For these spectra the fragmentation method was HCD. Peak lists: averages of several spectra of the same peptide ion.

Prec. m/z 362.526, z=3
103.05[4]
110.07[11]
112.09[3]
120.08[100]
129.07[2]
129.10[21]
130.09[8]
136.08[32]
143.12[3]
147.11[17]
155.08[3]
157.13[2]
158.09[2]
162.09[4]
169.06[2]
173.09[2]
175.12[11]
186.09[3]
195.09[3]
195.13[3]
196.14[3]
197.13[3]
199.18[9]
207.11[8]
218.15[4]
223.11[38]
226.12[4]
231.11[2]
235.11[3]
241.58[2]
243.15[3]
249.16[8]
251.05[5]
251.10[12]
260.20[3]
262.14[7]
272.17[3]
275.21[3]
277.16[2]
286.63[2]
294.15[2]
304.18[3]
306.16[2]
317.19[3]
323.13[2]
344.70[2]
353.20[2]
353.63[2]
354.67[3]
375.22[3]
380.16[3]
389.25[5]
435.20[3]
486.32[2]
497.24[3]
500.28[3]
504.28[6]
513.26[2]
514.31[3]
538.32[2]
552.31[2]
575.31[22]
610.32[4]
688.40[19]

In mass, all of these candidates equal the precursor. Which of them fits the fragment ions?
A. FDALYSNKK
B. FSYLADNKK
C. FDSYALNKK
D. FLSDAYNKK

B; FSYLADNKK. Ion types: b and y; matched: 4 for A, 9 for B, 4 for C and 5 for D.

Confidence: 99%
What each peak is: immonium F 120.08 | y1-18 129.10 | y1-17 130.09 | immonium Y 136.08 | y1 147.11 | y3^2 195.13 | a2 207.11 | internal-SY-28 223.11 | b2 235.11 | internal-NK 243.15 | internal-YL-28 249.16 | internal-SY 251.10 | y2 275.21 | internal-YL 277.16 | y6^2 344.70 | b3-18 380.16 | y3 389.25 | y4 504.28 | y5 575.31 | y6 688.40